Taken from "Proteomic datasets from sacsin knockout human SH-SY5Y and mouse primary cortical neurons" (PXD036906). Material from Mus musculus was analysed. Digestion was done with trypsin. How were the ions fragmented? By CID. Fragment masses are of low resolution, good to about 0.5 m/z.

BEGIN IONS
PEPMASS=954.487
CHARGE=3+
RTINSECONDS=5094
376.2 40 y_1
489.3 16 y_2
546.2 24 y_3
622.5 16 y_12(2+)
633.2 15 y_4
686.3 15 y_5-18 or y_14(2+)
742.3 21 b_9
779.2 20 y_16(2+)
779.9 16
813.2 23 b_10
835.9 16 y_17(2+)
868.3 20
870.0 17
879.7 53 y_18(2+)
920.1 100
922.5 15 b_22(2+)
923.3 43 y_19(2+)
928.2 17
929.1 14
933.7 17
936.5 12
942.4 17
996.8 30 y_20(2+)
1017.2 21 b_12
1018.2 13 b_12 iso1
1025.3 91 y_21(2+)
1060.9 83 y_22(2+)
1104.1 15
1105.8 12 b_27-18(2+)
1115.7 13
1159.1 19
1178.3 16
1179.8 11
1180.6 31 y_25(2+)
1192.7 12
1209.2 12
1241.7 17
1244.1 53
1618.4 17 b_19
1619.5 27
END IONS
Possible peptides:
1. [+42.0106]-ASASSGPAAAGFSSLDAGAPAGTAAAASGIK[+229.1629], probability 99%
Molecular formula: C119[13C]4H198N33[15N]O44; Calculated monoisotopic mass: 2860.4406 Da; Intensity explained: 59%; Organism: Mus musculus; Stretches of unproven order: A1-G6, P7-A9, D16-A19, P20-G22, T23-A27